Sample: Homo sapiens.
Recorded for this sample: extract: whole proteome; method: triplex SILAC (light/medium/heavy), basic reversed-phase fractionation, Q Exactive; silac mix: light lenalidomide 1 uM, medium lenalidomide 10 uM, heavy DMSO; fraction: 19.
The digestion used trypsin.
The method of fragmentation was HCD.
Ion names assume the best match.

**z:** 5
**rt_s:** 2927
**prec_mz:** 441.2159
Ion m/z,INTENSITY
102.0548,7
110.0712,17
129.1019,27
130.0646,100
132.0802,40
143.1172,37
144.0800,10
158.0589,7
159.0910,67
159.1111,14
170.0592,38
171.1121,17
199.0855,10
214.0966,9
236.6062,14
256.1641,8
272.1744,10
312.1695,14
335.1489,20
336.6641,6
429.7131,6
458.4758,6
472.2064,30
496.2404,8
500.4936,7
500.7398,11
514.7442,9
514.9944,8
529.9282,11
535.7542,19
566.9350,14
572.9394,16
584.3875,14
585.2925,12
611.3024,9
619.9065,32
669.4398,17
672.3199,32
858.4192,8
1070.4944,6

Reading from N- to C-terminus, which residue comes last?
R = arginine.

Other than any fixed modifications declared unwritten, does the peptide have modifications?
Yes, this peptide has carbamidomethylation on C6 and carbamidomethylation on C16.

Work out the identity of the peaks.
[(102.0548, "immonium E"), (110.0712, "immonium H"), (159.0910, "immonium W"), (236.6062, "y3++"), (335.1489, "y2+"), (336.6641, "y5++"), (429.7131, "y7++"), (472.2064, "y3+"), (496.2404, "y12+++"), (529.9282, "y13+++"), (535.7542, "y9++"), (572.9394, "y14+++"), (585.2925, "y4+"), (672.3199, "y5+"), (858.4192, "y7+"), (1070.4944, "y9+")]

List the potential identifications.
WWIETC[Carbamidomethyl]KKPDSVSLHC[Carbamidomethyl]R
P(correct): 0.99

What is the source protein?
Ribonucleases P/MRP protein subunit POP1 (POP1, Q99575), residues 466 to 482.

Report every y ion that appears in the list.
y2, y3, y4, y5, y7, y9, y12, y13 and y14.

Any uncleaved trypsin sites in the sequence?
n = 1; after K7.

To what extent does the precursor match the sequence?
Theory gives m/z 441.2175; the error is then -3.6 ppm.